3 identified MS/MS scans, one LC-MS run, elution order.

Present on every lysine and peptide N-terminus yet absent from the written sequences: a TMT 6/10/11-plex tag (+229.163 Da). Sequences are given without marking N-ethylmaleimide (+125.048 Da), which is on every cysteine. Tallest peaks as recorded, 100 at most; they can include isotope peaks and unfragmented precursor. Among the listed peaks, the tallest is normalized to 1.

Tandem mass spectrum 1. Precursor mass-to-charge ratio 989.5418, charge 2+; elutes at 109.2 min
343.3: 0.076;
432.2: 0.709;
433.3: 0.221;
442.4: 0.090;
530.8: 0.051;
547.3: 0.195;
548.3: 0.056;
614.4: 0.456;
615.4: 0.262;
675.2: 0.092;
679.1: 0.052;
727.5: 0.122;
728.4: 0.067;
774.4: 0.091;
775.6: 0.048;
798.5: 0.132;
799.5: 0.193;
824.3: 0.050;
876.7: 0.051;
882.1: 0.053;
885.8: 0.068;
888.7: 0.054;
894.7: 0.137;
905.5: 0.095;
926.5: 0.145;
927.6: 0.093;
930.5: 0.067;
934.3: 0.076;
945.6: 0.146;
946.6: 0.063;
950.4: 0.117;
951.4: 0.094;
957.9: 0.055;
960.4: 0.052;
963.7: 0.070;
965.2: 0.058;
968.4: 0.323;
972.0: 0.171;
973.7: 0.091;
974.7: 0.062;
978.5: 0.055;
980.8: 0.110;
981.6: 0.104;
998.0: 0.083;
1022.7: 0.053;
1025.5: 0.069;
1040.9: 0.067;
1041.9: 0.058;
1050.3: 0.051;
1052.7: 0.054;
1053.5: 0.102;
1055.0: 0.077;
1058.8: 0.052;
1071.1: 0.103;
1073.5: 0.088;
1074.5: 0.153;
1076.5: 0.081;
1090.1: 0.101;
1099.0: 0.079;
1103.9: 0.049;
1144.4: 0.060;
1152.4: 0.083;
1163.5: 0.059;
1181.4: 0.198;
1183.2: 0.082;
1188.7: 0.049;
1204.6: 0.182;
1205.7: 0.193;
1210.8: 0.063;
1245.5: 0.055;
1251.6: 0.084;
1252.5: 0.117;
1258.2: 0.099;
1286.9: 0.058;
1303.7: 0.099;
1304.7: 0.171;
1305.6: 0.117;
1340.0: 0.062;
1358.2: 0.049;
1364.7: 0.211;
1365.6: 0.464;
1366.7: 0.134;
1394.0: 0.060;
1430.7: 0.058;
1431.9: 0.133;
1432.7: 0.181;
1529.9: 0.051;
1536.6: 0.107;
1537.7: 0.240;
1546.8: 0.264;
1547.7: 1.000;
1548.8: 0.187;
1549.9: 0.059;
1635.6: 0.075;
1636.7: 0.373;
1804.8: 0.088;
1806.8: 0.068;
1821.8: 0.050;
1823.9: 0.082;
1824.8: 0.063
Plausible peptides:
#1 IVGDLAQFMVQN(deam)GLSR (confidence 90%)
Modifications: deamidation on N12 | Explained intensity: 33% | Neutral mass: 1977.069 Da
Explained peaks: b1 343.3, y4 432.2, y4 isotope 433.3, b2 442.4, y5 547.3, y5 isotope 548.3, b4 614.4, y6 675.2, b5 727.5, b5 isotope 728.4, y7 774.4, y7 isotope 775.6, b6 798.5, y8 905.5, b7 926.5, b7 isotope 927.6, parent-H2O++ 980.8, b8 1073.5, y10-NH3 1163.5, b9 1204.6, y11 1251.6, b10 1303.7, y12 1364.7, b11 1431.9, b12-NH3 1529.9, y14 1536.6, b12 1546.8

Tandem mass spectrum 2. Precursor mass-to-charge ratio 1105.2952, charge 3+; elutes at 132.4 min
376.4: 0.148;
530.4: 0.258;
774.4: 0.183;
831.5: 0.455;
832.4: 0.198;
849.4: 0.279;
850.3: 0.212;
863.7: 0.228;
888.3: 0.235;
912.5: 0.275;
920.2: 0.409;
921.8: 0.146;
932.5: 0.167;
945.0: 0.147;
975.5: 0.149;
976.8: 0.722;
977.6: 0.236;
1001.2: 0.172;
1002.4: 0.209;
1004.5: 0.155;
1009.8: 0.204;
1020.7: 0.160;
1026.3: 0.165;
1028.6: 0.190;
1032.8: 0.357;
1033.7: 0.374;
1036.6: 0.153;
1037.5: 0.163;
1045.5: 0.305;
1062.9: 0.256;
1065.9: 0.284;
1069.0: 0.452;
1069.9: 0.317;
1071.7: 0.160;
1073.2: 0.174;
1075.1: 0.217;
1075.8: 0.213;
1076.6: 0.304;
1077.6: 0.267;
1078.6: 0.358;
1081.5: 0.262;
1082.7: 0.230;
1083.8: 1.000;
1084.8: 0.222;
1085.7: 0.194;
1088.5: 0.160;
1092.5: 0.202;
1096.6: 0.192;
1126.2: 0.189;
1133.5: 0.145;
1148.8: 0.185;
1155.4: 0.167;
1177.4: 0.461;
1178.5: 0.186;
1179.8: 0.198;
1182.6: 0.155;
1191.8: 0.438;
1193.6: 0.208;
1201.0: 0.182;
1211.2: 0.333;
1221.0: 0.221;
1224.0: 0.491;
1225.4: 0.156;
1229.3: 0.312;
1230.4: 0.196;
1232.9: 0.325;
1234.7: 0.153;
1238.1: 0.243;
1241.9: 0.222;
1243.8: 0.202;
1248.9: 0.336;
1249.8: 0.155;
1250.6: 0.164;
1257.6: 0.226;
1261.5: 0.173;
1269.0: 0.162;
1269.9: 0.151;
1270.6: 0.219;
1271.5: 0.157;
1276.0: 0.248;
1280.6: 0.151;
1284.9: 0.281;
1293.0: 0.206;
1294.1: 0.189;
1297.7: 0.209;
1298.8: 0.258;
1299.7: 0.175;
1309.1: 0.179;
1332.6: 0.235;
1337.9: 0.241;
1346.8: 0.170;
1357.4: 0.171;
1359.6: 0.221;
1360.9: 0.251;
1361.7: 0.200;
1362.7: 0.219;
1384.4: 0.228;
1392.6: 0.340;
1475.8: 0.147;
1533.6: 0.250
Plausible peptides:
#1 M(ox)VLLQGGEALPFSHLILATGSTGPFPGK selected as M+1 (confidence 98%)
Modifications: oxidation on M1 | Explained intensity: 24% | Neutral mass: 3312.864 Da (M+1 peak)
Explained peaks: y1 376.4, y3 530.4, y5 774.4, y6 831.5, y6 isotope 832.4, b15++ 920.2, y7 932.5, b16++ 976.8, y18++ 1028.6, b17++ 1032.8, b18++ 1069.0, y9 1076.6, y10 1177.4, y10 isotope 1178.5, y11 1248.9, y11 isotope 1249.8, b10 1257.6, y25++ 1362.7, b25++ 1392.6

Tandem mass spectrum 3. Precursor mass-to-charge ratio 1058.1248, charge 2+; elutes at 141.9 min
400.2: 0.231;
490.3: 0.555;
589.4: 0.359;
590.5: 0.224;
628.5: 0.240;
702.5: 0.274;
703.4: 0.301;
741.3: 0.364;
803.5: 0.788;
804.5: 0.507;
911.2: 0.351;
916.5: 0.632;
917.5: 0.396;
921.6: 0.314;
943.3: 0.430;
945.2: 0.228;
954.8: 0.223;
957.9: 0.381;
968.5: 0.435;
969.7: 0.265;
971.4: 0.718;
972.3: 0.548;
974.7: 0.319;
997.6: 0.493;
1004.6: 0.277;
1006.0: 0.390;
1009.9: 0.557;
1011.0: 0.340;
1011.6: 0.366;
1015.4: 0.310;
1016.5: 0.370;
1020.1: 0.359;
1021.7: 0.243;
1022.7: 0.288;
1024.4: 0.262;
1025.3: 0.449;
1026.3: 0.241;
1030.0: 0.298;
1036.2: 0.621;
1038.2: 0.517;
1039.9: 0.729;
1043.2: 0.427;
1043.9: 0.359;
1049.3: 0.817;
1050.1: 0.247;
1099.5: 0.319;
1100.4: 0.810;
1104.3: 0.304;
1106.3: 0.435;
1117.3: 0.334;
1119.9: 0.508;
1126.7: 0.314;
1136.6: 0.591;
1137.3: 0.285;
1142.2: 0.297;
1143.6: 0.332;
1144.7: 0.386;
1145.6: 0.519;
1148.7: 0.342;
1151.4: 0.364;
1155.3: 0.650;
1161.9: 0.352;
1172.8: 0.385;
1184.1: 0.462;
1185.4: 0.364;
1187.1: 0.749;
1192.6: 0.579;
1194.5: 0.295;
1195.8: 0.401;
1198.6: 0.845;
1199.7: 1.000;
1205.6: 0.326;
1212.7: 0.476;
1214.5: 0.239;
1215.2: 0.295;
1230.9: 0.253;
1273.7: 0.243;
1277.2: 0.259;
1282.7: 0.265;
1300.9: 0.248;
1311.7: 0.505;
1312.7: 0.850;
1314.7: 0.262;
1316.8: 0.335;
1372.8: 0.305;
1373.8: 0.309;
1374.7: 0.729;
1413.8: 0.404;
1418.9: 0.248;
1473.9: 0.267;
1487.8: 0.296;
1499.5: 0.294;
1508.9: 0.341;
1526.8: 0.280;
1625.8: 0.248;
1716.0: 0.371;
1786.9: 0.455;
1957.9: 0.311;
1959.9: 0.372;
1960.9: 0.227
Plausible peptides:
#1 VACITEQ(deam)VLTLVNK (confidence 90%)
Modifications: deamidation on Q7 | Explained intensity: 29% | Neutral mass: 2114.235 Da
Explained peaks: b2 400.2, y2 490.3, y3 589.4, y9-H2O++ or b3 628.5, y4 702.5, b4 741.3, y5 803.5, y5 isotope 804.5, y6 916.5, y6 isotope 917.5, b6 971.4, b6 isotope 972.3, parent-H2O++ 1049.3, y8 1144.7, b8 1199.7, y9 1273.7, b9 1312.7, y10 1374.7, b10 1413.8, y11 1487.8, b11 1526.8, b12 1625.8, y12 1716.0, y13 1786.9

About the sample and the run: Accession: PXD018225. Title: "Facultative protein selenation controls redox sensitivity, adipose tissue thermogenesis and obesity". This sample is of Mus musculus origin. The digestion used trypsin. Peptides were fragmented with CID and the spectra were recorded on LTQ Orbitrap Velos. The fragment scans are low resolution (about ±0.5 m/z).